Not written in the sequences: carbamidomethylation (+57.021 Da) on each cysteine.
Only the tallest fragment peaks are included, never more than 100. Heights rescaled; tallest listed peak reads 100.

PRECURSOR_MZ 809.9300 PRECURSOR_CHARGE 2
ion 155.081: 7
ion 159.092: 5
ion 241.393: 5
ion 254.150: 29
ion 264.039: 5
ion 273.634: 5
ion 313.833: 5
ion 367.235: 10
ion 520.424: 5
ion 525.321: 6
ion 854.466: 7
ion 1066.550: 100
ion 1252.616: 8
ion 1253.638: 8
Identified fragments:
y9	1066.550
b3	254.150
b4	367.235
y10	1252.616
y7	854.466
b2	155.081
imm. W	159.092
Potential peptides: {"PGVLWPDMHLLANR": "90%"}
Elemental formula: C74H115N21O18S; Calculated monoisotopic mass: 1617.8450 Da; Cleavages seen: 5 of 13; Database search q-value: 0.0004; Protein: Xaa-Pro dipeptidase (LOC113496035, A0A7E5VRI6); Location: 376-389; Organism: Trichoplusia ni; Order taken from the database: P1-G2, P6-D7, M8-R14

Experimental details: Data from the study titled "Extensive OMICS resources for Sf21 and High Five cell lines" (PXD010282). Organisms in this study: Spodoptera frugiperda and Trichoplusia ni. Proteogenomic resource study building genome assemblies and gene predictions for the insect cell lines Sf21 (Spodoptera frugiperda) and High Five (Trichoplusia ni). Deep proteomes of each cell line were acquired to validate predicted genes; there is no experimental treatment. The sample: strain: High Five; material: cells; extract: tryptic peptides, high pH reversed-phase prefractionated; method: MaxQuant Andromeda peak list, HCD FTMS. The digestion used trypsin. Where isotope peaks gave a fragment's charge, it was converted to its singly charged m/z.